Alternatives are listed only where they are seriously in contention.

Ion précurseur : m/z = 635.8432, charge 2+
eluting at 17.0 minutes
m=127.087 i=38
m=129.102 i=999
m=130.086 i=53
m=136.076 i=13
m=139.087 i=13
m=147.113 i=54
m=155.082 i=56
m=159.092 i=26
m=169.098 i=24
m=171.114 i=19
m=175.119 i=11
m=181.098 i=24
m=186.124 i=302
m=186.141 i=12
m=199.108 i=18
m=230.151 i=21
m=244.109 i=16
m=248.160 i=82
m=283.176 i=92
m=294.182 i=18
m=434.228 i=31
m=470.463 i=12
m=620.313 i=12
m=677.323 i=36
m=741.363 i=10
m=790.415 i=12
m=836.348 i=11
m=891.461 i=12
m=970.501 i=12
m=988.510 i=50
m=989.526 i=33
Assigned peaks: 147.113 y1 | 248.160 y2 | 434.228 y4 | 620.313 y5 | 677.323 y6 | 790.415 y7 | 891.461 y8 | 988.510 y9 | 155.082 b2 | 283.176 b3 | 129.102 y1-H2O | 130.086 y1-NH3 | 230.151 y2-H2O | 970.501 y9-H2O | 127.087 a2 | 159.092 immonium W
Candidate: PGKPTIGWGETK
Confidence: 0.99
Other candidates: none close
PTMs: none | Elemental formula: C58H91N15O17 | Theoretical neutral mass: 1269.6717 Da | Share of listed intensity explained: 75% | Cleavage: one end was not made by the enzyme

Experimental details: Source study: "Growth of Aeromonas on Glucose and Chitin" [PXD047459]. Species in the dataset: Aeromonas bestiarum and Aeromonas rivuli. Sample conditions: strain: DSM 13956; material: culture supernatant (secretome); medium: M9 minimal medium with amorphous chitin 0.5 g/L. Protein cleavage by trypsin. Mass spectrometer Q Exactive HF, fragmentation HCD.